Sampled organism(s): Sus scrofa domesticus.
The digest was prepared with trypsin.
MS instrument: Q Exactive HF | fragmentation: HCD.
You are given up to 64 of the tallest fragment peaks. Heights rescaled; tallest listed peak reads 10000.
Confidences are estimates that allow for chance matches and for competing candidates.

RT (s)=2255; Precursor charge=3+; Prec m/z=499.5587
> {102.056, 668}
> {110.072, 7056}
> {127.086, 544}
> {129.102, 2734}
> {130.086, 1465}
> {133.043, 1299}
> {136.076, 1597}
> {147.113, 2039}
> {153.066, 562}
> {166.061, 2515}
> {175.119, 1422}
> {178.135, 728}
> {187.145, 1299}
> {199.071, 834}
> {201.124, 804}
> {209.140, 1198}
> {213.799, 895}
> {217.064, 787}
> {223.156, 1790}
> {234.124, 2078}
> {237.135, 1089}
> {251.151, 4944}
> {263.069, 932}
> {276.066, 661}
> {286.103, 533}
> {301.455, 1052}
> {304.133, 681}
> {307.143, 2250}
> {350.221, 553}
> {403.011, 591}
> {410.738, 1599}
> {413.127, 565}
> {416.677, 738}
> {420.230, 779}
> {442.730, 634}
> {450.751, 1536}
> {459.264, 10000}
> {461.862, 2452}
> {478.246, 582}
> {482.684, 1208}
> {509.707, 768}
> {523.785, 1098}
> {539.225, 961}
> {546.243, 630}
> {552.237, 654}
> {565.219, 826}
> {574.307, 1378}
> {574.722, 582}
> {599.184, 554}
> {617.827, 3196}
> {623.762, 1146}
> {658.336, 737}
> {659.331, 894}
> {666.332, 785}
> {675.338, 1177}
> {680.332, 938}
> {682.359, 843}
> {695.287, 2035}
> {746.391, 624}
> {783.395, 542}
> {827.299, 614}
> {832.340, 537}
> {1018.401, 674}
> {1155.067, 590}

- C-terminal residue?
  K, that is, lysine.

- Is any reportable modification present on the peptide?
  Yes: carbamidomethylation on C8 and carbamidomethylation on C11.

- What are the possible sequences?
  * LHVEGEHC(cam)DIC(cam)K	0.99

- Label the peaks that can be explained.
  147.113 y1
307.143 y2
420.230 y3
695.287 y5
832.340 y6
416.677 y6^2
1018.401 y8
509.707 y8^2
623.762 y10^2
461.862 y11^3
251.151 b2
350.221 b3
539.225 b9^2
129.102 y1-18
130.086 y1-17
565.219 y9-18^2
223.156 a2
413.127 internal HC(cam)D
102.056 immonium E
110.072 immonium H
133.043 immonium C(cam)